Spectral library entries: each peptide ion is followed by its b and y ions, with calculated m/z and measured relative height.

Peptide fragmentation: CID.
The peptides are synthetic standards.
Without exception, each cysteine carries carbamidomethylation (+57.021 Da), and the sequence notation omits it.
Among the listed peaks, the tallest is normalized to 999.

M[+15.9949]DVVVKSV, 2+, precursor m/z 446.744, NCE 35
205.1183,200 "y2"
216.6445,40 "y4²⁺"
263.0696,320 "b2"
315.7129,20 "y6²⁺"
333.2133,629 "y3"
344.6885,40 "b6²⁺"
362.1380,999 "b3"
388.2046,110 "b7²⁺"
432.2816,529 "y4"
461.2065,300 "b4"
531.3501,899 "y5"
560.2748,440 "b5"
630.4185,290 "y6"
688.3698,120 "b6"
745.4454,50 "y7"
775.4019,100 "b7"

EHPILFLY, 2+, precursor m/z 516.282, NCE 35
182.0812,450 "y1"
267.1088,20 "b2"
295.1652,250 "y2"
295.6685,30 "b5²⁺"
369.2027,30 "b6²⁺"
425.7447,380 "b7²⁺"
442.2336,130 "y3"
451.7604,30 "y7²⁺"
477.2456,50 "b4"
555.3177,30 "y4"
590.3297,140 "b5"
737.3981,350 "b6"
765.4545,30 "y6"
850.4822,999 "b7"

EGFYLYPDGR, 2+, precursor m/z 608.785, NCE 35
187.0713,10 "b2"
232.1404,290 "y2"
334.1397,80 "b3"
347.1674,60 "y3"
442.2191,20 "y7²⁺"
444.2201,999 "y4"
497.2031,80 "b4"
515.7533,50 "y8²⁺"
544.2640,20 "y9²⁺"
720.3675,320 "y6"
773.3505,260 "b6"
883.4308,200 "y7"
985.4302,30 "b8"
1030.4993,40 "y8"

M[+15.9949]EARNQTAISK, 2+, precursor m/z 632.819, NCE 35
234.1448,312 "y2"
347.2289,125 "y3"
418.2660,125 "y4"
459.7085,250 "b8²⁺"
494.7803,999 "y9²⁺"
504.2235,125 "b4"
516.2505,125 "b9²⁺"
519.3137,62 "y5"
559.7666,125 "b10²⁺"
618.2664,62 "b5"
761.4152,62 "y7"
847.3727,125 "b7"
918.4098,312 "b8"
1031.4939,812 "b9"
1118.5259,187 "b10"

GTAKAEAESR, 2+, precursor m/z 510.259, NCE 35
175.1190,70 "y1"
215.1264,10 "b5²⁺"
262.1510,519 "y2"
296.1403,30 "y5²⁺"
358.2085,50 "b4"
379.6876,20 "b8²⁺"
391.1936,60 "y3"
395.7063,290 "y7²⁺"
423.2036,30 "b9²⁺"
429.2456,190 "b5"
431.2249,330 "y8²⁺"
462.2307,270 "y4"
481.7487,130 "y9²⁺"
558.2882,100 "b6"
591.2733,360 "y5"
629.3253,50 "b7"
662.3104,999 "y6"
758.3679,290 "b8"
790.4053,130 "y7"
845.4000,10 "b9"
861.4424,40 "y8"

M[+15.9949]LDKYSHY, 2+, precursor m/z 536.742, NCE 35
182.0812,100 "y1"
261.1267,130 "b2"
285.1214,10 "y4²⁺"
319.1401,80 "y2"
334.1596,10 "b5²⁺"
349.1689,10 "y5²⁺"
376.1537,110 "b3"
377.6756,40 "b6²⁺"
406.1721,120 "y3"
446.2051,999 "b7²⁺"
463.2243,40 "y7²⁺"
569.2354,120 "y4"
667.3120,40 "b5"
697.3304,140 "y5"
754.3440,110 "b6"
812.3574,250 "y6"
891.4029,120 "b7"
925.4414,30 "y7"

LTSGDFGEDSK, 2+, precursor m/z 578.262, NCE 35
215.1390,190 "b2"
234.1448,80 "y2"
302.1711,30 "b3"
349.1718,50 "y3"
359.1925,10 "b4"
427.6800,10 "y8²⁺"
471.1960,100 "y9²⁺"
474.2195,90 "b5"
478.2144,30 "y4"
521.7198,70 "y10²⁺"
535.2358,130 "y5"
621.2878,40 "b6"
678.3093,20 "b7"
682.3043,150 "y6"
797.3312,40 "y7"
807.3519,30 "b8"
854.3527,130 "y8"
922.3788,120 "b9"
941.3847,999 "y9"
1009.4109,20 "b10"
1042.4324,80 "y10"